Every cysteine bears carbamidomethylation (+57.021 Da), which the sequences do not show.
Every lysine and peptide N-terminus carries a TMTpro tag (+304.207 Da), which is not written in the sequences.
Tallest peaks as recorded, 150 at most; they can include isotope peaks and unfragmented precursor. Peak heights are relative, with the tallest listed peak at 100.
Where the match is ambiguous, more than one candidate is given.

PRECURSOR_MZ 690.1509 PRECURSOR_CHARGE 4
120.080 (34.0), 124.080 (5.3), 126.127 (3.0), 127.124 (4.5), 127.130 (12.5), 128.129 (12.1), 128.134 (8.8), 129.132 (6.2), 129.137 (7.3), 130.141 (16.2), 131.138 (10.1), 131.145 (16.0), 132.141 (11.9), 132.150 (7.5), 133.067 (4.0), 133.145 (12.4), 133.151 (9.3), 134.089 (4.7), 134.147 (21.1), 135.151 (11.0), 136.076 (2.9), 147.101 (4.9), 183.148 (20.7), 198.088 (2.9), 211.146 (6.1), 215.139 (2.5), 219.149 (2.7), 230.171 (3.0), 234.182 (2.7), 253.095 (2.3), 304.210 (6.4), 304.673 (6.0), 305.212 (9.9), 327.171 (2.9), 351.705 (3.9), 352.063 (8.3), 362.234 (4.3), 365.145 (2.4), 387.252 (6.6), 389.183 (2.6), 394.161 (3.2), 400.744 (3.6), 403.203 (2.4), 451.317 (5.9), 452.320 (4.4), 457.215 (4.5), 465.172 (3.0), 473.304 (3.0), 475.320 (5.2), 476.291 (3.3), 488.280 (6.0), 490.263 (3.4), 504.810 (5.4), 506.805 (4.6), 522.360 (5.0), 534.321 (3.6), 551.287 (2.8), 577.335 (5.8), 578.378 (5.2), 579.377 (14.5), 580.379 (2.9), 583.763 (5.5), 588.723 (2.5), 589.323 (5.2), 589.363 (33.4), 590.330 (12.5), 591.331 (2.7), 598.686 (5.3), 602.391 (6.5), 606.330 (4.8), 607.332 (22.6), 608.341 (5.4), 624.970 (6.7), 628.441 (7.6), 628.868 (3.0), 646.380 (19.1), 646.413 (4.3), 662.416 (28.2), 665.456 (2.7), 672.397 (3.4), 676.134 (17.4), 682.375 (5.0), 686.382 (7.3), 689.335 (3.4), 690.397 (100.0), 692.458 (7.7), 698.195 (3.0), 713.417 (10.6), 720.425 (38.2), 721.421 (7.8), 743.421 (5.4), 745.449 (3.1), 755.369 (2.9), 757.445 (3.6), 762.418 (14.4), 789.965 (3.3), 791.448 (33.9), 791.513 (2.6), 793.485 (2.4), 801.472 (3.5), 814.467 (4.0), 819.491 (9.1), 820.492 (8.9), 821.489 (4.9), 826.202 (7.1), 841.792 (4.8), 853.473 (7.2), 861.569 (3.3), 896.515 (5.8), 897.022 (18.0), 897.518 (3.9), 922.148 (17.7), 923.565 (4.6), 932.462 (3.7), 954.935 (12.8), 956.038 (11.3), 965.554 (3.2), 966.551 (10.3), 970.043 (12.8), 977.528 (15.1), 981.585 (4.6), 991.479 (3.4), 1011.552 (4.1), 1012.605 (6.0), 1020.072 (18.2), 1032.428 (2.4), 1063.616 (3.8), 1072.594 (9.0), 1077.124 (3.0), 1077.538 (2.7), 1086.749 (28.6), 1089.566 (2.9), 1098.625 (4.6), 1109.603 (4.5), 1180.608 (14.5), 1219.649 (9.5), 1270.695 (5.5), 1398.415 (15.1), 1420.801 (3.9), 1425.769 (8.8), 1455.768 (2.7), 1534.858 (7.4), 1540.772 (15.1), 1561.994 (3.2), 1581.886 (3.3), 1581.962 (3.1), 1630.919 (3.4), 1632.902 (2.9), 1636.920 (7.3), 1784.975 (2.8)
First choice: no reliable match
Neutral mass: 2756.574 Da

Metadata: Sampled organism(s): Homo sapiens. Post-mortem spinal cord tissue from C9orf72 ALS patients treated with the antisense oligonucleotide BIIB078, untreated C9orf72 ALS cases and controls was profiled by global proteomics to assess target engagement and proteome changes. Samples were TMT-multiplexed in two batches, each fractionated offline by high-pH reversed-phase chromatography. Sample conditions: run type: fraction series; material: spinal cord tissue; extract: high-pH reversed-phase peptide fraction; fraction: 62. Cleaved with trypsin. The fragmentation method was HCD, and the measurements were made on Orbitrap Astral.